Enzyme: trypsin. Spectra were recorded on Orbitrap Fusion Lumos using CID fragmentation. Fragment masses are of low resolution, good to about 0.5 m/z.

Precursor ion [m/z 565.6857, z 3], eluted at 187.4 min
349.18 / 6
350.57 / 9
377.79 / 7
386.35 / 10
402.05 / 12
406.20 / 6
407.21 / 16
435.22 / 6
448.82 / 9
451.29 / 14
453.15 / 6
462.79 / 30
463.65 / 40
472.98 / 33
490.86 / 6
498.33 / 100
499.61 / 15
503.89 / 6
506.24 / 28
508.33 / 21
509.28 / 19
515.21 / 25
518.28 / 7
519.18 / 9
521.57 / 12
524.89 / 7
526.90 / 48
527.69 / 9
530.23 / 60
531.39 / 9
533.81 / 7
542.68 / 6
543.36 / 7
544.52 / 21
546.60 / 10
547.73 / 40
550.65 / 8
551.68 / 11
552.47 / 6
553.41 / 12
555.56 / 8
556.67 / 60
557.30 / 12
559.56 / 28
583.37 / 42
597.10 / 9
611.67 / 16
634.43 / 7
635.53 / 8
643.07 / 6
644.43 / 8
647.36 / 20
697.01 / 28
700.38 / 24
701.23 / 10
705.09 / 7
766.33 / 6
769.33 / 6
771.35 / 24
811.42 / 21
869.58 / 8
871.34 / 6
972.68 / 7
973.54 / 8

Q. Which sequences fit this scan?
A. [TMT6plex]-VLVVGGGIAGLGAVQR (99%)

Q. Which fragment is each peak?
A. 350.57 y7²⁺, 386.35 y8²⁺, 402.05 y3, 472.98 y4, 498.33 b9²⁺, 499.61 y11²⁺, 526.90 b10²⁺, 530.23 y5, 531.39 y5+i, 583.37 b11²⁺, 611.67 b12²⁺, 647.36 b13²⁺, 697.01 b14²⁺, 700.38 y7, 701.23 y7+i, 771.35 y8, 811.42 b7

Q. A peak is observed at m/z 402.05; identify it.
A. The ion y3 gives the peak at m/z 402.05; it corresponds to the last 3 residues (VQR), charge 1+.